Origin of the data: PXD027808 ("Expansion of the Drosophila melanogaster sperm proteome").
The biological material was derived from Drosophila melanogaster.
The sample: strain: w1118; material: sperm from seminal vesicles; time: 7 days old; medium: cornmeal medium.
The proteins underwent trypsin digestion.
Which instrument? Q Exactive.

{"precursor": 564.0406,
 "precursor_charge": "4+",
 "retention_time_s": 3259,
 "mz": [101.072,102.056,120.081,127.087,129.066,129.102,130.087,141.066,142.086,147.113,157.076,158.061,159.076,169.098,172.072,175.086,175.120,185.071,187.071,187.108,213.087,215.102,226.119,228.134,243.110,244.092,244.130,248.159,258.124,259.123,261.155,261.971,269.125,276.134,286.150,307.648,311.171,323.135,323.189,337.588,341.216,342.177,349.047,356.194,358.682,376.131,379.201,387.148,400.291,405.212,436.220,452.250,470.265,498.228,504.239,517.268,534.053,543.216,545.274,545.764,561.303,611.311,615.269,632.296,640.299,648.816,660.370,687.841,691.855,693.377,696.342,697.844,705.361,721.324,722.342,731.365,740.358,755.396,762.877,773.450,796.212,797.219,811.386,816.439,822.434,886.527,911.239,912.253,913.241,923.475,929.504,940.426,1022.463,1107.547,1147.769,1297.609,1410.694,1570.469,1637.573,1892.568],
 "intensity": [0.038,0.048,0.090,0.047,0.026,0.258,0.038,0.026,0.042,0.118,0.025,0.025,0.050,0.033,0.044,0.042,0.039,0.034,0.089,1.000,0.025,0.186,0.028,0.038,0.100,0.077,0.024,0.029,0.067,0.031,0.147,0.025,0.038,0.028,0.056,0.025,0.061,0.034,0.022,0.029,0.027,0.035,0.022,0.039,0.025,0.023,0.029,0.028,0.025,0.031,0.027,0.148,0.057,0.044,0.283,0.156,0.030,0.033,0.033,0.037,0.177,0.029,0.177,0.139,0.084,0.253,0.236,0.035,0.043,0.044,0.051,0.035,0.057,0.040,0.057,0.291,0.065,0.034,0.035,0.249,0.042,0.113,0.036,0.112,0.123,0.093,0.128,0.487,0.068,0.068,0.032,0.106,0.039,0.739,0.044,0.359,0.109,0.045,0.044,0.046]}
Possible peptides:
1) ERPDLEAEKNNLIVQGADNK, 99%
Elemental formula: C94H157N29O35
Backbone bonds with an ion: 13 of 19
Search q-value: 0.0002
Protein's organism: Drosophila melanogaster
Residues the ladder does not order: E1-R2, P3-D4, K9-N11, G16-D18
Fragment ions:
101.07,imm(Q)
102.06,a1
129.10,y1-18
130.09,y1-17
147.11,y1
244.09,internal-GAD
244.13,y2-17
261.16,y2
269.13,b2-17
286.15,b2
307.65,y6-18^2+
341.22,internal-NLI
342.18,internal-NNL
356.19,internal-VQGA
470.27,y9-18^2+
498.23,b4
504.24,y5
611.31,b5
615.27,y6-17
632.30,y6
640.30,b11-17^2+
648.82,b11^2+
696.34,b12-18^2+
705.36,b12^2+
722.34,b6-18
731.37,y7
740.36,b6
811.39,b7
940.43,b8